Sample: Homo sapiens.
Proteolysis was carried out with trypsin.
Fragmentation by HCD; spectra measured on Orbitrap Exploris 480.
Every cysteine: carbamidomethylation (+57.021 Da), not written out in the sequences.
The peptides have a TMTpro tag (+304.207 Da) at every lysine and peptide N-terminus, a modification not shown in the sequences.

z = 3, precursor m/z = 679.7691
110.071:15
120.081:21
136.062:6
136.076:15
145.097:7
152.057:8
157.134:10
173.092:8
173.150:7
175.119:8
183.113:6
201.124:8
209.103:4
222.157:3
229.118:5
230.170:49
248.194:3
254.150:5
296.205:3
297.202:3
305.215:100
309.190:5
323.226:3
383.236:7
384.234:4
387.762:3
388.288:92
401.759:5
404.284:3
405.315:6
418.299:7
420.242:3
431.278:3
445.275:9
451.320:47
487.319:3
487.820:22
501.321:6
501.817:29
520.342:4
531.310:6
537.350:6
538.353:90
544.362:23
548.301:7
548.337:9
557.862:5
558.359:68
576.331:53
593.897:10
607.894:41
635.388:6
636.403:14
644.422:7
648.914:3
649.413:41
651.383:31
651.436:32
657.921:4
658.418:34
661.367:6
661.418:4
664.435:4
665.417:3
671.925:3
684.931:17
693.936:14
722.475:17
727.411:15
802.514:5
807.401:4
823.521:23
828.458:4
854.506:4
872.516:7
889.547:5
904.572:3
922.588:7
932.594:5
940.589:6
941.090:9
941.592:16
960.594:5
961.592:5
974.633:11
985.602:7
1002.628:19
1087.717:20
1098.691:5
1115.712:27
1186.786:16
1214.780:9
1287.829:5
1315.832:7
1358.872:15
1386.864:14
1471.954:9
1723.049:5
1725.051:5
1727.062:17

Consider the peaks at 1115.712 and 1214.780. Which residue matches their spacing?
The spacing comes out at 99.068. That corresponds to valine (V), residue mass 99.068.

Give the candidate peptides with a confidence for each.
1) IRVESLLVTAISK, secure

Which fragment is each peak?
internal-TA-CO 145.097; internal-TA 173.092; internal-SL-H2O 183.113; internal-SL 201.124; internal-VE 229.118; tag ion 305.215; b4++ 401.759; b1+ 418.299; b5++ 445.275; y1+ 451.320; b6++ 501.817; y2-H2O+ 520.342; y2+ 538.353; b7++ 558.359; b8++ 607.894; b9-H2O++ 649.413; y3+ 651.436; b9++ 658.418; b10-H2O++ 684.931; b10++ 693.936; y4+ 722.475; b4+ 802.514; y5+ 823.521; b5-NH3+ 872.516; b5+ 889.547; y6-H2O+ 904.572; y6+ 922.588; a6+ 974.633; b6-NH3+ 985.602; b6+ 1002.628; a7+ 1087.717; b7-NH3+ 1098.691; b7+ 1115.712; a8+ 1186.786; b8+ 1214.780; a9+ 1287.829; b9+ 1315.832; a10+ 1358.872; b10+ 1386.864

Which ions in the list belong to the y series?
y1, y2, y3, y4, y5 and y6.